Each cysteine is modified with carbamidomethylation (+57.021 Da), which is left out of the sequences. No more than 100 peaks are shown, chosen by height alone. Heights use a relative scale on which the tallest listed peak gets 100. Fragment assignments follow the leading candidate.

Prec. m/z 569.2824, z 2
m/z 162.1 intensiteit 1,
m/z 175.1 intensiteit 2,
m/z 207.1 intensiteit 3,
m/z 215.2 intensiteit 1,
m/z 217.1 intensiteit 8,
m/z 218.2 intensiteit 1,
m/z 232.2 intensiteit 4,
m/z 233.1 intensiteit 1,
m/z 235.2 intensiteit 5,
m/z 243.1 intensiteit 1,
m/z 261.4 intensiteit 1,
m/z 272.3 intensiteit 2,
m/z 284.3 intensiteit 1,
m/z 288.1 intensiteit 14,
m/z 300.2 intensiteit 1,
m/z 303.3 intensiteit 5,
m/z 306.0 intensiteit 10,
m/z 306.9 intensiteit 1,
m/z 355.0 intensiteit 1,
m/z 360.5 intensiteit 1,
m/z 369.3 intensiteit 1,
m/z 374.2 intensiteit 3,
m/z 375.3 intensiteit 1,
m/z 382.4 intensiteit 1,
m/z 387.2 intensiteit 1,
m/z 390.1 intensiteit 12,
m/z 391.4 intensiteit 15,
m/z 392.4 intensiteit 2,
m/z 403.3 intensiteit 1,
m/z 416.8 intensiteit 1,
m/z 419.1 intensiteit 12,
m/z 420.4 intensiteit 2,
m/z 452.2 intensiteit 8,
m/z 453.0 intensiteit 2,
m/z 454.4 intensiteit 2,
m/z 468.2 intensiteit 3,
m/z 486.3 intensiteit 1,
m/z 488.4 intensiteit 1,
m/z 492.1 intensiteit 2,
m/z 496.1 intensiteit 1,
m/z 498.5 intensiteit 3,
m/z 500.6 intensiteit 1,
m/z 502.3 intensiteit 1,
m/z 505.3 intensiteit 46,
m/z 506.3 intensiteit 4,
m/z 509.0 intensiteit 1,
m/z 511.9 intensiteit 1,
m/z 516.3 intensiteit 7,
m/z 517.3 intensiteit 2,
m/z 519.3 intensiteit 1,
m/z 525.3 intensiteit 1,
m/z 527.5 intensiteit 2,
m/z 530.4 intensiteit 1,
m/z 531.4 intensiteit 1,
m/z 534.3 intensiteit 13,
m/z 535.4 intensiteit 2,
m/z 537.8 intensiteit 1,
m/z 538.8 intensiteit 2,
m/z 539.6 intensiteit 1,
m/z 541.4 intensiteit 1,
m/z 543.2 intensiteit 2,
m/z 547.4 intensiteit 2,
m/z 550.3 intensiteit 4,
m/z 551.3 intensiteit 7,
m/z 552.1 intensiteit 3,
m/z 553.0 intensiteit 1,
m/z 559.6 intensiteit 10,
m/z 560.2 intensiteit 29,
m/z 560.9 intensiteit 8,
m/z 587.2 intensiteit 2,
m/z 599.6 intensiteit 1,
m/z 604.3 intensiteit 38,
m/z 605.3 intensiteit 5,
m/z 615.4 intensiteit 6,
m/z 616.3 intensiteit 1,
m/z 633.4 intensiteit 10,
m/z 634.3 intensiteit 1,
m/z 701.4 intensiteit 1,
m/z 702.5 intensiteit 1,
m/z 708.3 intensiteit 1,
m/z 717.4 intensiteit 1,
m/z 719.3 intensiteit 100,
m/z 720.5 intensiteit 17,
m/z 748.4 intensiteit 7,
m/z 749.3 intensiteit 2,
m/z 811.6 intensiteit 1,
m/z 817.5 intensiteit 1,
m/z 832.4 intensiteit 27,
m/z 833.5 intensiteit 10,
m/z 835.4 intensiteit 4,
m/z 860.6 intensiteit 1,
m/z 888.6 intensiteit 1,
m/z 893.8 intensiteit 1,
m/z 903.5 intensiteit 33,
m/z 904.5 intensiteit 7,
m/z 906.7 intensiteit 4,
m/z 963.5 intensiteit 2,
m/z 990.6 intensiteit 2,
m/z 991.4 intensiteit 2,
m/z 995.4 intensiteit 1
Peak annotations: 232.2 y2 +GR, 303.3 y3 +A, 390.1 y4 +S, 505.3 y5 +D, 604.3 y6 +V, 719.3 y7 +D, 832.4 y8 +L, 903.5 y9 +A, 452.2 y9++, 990.6 y10 +S, 235.2 b2 +FS, 306.0 b3 +A, 419.1 b4 +L, 534.3 b5 +D, 633.4 b6 +V, 748.4 b7 +D, 835.4 b8 +S, 217.1 b2-H2O, 288.1 b3-H2O, 516.3 b5-H2O, 615.4 b6-H2O, 207.1 a2, 391.4 a4, 560.2 p-H2O++, 517.3 b5-H2O iso1, 535.4 b5 iso1, 616.3 b6-H2O iso1, 634.3 b6 iso1, 749.3 b7 iso1, 833.5 y8 iso1, 904.5 y9 iso1
Possible sequences: {"FSALDVDSAGR": "99%"}
Modified residues: none
Chemical formula: C48H76N14O18
Monoisotopic mass: 1136.5462 Da
Mass error: +3.6 ppm
Share of listed intensity explained: 76%

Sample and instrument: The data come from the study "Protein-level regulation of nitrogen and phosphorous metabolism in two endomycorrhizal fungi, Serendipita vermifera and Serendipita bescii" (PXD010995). The sample derives from Serendipita vermifera MAFF 305830. Sample conditions: method: 2D LC-MS/MS, LTQ Orbitrap. Protease used: trypsin. Fragments were measured at unit resolution, so match them within 0.5 m/z.